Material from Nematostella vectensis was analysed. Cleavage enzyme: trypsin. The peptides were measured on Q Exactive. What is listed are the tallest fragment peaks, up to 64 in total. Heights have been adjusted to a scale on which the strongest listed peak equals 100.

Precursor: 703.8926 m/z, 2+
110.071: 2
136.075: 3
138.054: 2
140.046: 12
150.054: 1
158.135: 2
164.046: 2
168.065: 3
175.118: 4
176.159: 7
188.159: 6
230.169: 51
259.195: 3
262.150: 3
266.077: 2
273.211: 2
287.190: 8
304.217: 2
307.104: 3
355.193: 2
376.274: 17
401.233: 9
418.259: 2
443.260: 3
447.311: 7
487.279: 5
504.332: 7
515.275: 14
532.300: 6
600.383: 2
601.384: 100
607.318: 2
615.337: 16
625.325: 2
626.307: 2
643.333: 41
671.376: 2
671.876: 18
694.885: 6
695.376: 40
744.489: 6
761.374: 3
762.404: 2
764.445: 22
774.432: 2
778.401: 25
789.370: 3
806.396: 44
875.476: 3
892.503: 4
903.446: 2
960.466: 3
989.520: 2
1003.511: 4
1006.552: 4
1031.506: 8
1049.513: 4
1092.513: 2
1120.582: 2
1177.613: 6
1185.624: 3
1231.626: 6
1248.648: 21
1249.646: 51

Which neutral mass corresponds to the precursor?
First m/z − 1.00728, then × 2: 1405.771 Da.

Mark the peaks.
376.274	y1 +K[TMT6plex]
447.311	y2 +A
504.332	y3 +G
601.384	y4 +P
764.445	y5 +Y
892.503	y6 +Q
1006.552	y7 +N
1120.582	y8 +N
287.190	b1 +[TMT6plex]-G
401.233	b2 +N
515.275	b3 +N
643.333	b4 +Q
806.396	b5 +Y
903.446	b6 +P
960.466	b7 +G
1031.506	b8 +A
875.476	y6-NH3
989.520	y7-NH3
625.325	b4-H2O
626.307	b4-NH3
789.370	b5-NH3
259.195	a1
487.279	a3
615.337	a4
778.401	a5
1003.511	a8
694.885	parent-H2O^2
695.376	parent-NH3^2
136.075	imm. Y
230.169	intact tag

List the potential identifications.
[TMT6plex]-GNNQYPGAK[TMT6plex]
Conf.: 0.99

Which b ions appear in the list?
b1, b2, b3, b4, b5, b6, b7 and b8.

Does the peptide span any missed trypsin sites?
Missed sites: 0.

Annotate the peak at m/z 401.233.
The identity of the m/z 401.233 peak is b2: the first 2 residues (GN), charge 1+.

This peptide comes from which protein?
DNA-directed RNA polymerase subunit (NEMVEDRAFT_v1g229643, A7S8F9), residues 414 to 422.